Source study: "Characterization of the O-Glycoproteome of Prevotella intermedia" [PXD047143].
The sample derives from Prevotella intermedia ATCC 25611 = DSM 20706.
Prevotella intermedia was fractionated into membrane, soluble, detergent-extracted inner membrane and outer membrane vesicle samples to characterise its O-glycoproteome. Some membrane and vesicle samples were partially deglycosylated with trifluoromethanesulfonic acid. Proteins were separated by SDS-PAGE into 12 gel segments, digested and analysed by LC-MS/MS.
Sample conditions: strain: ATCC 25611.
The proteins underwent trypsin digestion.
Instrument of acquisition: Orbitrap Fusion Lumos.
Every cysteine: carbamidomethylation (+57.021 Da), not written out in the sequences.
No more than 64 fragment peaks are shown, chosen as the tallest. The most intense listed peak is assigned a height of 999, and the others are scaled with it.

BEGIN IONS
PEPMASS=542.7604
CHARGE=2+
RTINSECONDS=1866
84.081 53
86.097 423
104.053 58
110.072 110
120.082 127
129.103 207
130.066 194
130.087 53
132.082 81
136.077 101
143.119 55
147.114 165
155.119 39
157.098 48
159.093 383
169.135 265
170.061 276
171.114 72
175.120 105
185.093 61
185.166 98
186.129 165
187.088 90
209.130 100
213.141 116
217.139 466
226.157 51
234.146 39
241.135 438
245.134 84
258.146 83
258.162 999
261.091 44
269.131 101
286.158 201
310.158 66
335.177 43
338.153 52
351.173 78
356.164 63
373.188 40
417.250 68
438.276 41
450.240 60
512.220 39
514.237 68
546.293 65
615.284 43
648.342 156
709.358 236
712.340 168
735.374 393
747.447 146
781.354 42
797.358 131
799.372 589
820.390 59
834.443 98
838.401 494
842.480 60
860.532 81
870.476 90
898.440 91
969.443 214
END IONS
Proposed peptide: WVSPTYGM(ox)K 0.99
Mods: oxidation on M8; Monoisotopic mass: 1083.5059 Da; Matched intensity: 42%; Measured neutral mass: 1083.506 Da; Order taken from the database: G7-M8
Peak labels:
mz,ion
147.114,y1
351.173,y3
514.237,y4
615.284,y5
712.340,y6
799.372,y7
898.440,y8
286.158,b2
373.188,b3
129.103,y1-H2O
130.087,y1-NH3
450.240,y4-CH4SO
648.342,y6-CH4SO
735.374,y7-CH4SO
781.354,y7-H2O
834.443,y8-CH4SO
258.162,a2
84.081,Imm-K-NH3
104.053,Imm-M
136.077,Imm-Y
159.093,Imm-W
Likely interfering peptide: IMEYELER [z=2] - y1 175.120, b2 245.134, y3 417.250, y4 546.293, y5 709.358, y6 838.401, y7 969.443